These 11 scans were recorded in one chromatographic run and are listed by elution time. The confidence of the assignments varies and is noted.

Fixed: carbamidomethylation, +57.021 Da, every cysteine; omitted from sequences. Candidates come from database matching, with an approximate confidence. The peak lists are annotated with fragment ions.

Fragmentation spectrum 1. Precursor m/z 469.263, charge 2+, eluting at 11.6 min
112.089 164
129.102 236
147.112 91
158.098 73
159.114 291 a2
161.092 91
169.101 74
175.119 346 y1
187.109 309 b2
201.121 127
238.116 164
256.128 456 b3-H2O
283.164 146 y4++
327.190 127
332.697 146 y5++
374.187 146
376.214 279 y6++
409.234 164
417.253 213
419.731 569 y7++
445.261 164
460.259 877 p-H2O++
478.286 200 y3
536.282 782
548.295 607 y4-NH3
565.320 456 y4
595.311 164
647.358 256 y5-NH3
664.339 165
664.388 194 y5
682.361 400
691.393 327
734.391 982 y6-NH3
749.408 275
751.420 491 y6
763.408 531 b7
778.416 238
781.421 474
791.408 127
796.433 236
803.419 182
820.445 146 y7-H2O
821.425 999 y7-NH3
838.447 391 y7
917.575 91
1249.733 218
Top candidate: VSSVSFRR (95%)
Modifications: none
Matched intensity: 61%
Bonds covered: 6 of 7

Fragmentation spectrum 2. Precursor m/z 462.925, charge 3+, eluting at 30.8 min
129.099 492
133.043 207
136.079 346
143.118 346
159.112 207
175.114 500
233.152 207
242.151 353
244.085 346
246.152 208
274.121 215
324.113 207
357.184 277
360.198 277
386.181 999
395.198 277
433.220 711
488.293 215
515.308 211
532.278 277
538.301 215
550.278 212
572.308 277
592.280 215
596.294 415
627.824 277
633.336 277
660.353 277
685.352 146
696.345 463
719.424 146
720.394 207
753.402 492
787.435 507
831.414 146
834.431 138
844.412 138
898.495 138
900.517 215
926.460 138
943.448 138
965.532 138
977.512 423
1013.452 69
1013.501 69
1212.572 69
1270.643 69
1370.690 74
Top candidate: no reliable match

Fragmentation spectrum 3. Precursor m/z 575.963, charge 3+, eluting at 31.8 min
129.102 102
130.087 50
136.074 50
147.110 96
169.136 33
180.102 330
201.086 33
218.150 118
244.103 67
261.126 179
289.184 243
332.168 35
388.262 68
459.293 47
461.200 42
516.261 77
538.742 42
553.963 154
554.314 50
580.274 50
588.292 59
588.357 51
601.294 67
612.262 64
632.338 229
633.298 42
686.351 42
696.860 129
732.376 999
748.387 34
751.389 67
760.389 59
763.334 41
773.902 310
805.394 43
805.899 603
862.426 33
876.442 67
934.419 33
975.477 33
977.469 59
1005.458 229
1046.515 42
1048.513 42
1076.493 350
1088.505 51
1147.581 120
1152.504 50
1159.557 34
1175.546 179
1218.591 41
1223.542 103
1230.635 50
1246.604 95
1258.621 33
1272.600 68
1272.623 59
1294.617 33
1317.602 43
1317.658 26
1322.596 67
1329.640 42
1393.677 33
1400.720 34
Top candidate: unassigned

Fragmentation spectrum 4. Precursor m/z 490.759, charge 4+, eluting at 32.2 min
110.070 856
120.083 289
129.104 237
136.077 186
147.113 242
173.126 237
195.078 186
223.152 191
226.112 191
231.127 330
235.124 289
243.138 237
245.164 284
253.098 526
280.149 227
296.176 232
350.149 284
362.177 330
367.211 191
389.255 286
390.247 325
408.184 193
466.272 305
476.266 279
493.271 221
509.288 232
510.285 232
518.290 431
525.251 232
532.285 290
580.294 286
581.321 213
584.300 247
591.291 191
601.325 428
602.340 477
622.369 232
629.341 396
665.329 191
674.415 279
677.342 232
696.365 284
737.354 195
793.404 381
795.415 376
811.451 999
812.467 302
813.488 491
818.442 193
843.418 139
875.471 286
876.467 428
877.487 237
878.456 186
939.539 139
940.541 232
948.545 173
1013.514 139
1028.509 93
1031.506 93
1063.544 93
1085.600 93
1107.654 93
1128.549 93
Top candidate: unidentified

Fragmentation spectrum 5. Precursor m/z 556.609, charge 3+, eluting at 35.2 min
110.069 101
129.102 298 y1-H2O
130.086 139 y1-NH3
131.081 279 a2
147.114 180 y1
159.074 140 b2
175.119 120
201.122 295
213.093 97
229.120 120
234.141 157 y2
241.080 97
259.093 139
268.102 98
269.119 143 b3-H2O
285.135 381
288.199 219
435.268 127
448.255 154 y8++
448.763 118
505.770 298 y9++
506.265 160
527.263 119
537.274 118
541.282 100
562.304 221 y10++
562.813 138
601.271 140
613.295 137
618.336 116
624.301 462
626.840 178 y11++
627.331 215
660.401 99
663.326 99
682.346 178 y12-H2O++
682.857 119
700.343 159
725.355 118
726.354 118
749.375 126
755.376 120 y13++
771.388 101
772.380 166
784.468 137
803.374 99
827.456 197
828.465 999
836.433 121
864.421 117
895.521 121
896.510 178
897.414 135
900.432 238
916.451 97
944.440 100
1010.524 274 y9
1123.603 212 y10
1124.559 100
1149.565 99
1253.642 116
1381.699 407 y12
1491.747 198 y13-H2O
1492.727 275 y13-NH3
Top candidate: ASQEEIDSFRASLSK (95%)
Modifications: none
Matched intensity: 34%
Bonds covered: 8 of 14

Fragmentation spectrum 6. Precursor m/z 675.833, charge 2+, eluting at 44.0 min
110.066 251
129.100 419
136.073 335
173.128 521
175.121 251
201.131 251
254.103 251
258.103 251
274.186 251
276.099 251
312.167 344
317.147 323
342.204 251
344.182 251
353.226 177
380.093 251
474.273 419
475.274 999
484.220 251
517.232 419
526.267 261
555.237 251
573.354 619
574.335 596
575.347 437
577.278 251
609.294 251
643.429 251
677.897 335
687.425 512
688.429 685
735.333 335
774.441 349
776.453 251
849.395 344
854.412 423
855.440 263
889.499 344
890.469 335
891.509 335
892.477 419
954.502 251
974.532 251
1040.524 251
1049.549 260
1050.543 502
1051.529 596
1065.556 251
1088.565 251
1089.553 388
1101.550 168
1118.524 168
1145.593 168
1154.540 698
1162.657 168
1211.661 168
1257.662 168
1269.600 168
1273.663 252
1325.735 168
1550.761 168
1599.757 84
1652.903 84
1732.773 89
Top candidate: unassigned

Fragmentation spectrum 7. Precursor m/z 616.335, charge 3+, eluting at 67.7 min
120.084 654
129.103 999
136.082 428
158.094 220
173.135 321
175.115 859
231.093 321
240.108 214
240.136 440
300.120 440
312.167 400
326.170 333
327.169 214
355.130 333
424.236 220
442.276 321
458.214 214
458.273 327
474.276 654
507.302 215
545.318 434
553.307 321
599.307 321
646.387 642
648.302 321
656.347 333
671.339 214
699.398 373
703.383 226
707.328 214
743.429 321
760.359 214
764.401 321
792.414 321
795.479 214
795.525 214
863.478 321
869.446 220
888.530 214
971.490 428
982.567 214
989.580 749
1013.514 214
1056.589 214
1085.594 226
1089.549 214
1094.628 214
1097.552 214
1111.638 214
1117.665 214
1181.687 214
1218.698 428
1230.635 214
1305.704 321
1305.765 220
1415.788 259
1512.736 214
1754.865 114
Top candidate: not identified

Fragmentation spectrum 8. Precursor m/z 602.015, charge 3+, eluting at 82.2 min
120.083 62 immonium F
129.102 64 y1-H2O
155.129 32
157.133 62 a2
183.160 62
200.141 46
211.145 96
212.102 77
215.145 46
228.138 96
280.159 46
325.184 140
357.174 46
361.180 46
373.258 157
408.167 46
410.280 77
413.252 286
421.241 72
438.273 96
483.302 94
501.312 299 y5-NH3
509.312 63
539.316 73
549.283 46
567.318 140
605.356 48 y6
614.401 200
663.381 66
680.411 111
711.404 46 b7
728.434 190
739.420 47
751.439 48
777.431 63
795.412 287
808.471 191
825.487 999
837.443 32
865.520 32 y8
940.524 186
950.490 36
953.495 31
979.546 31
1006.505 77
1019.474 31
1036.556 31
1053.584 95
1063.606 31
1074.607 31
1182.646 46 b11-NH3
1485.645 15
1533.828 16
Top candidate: IANVNKALDFISSKGVK (30%)

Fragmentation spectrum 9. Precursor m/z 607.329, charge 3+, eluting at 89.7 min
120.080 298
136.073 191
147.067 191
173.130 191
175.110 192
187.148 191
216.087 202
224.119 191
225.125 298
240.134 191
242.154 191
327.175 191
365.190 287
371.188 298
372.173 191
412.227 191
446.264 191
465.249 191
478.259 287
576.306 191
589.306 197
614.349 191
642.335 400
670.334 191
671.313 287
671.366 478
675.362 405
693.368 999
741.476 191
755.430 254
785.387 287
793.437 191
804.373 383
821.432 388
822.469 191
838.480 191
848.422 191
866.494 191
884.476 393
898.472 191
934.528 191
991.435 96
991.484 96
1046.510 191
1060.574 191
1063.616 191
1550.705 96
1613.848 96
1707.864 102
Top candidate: unassigned

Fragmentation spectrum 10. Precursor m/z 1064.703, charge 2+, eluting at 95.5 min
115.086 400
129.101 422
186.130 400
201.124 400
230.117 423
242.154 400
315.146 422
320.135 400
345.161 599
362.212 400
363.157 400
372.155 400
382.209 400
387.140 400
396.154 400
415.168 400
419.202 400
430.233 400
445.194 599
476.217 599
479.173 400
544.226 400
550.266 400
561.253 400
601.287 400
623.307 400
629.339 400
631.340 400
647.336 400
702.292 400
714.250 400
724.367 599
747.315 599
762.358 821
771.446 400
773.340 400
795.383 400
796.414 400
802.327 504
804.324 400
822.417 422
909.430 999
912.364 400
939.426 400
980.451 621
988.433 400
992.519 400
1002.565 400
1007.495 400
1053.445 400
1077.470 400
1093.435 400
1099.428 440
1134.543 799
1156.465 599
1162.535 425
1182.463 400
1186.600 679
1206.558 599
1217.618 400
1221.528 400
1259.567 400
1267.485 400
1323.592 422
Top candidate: unknown

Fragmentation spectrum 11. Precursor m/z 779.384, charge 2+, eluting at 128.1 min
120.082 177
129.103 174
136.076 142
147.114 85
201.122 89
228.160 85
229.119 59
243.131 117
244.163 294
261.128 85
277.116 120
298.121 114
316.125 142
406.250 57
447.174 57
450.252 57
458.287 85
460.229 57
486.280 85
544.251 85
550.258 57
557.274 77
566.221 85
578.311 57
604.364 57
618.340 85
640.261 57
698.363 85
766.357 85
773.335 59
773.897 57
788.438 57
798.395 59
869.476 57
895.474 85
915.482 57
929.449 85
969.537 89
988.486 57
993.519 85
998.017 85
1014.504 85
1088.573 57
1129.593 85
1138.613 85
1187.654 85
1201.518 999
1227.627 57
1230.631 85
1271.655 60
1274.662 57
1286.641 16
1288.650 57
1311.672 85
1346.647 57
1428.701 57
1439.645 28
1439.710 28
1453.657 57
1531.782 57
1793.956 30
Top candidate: not identified

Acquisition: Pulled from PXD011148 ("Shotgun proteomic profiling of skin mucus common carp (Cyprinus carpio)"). The specimen is from Cyprinus carpio. The study examines how common carp skin mucus proteins change after exposure to the ciliate parasite Ichthyophthirius multifiliis. Fish were exposed by cohabitation with naturally infected gourami, and their skin mucus was sampled at 1 and 9 days post-exposure, alongside non-exposed controls (3 fish per group). Mucus solubilized in urea/thiourea/CHAPS lysis buffer, sonicated; 1D SDS-PAGE, silver staining, in-gel trypsin digestion; nano-LC on a 25 cm PepMap C18 column, TripleTOF 5600+ with IDA library runs and SWATH quantification. Conditions of this sample: material: skin mucus; treatment: Ichthyophthirius multifiliis exposure by cohabitation; time: 9 days post-exposure; group: exposed 9 days. Peptides were generated by digestion with trypsin. These spectra were measured on TripleTOF 5600.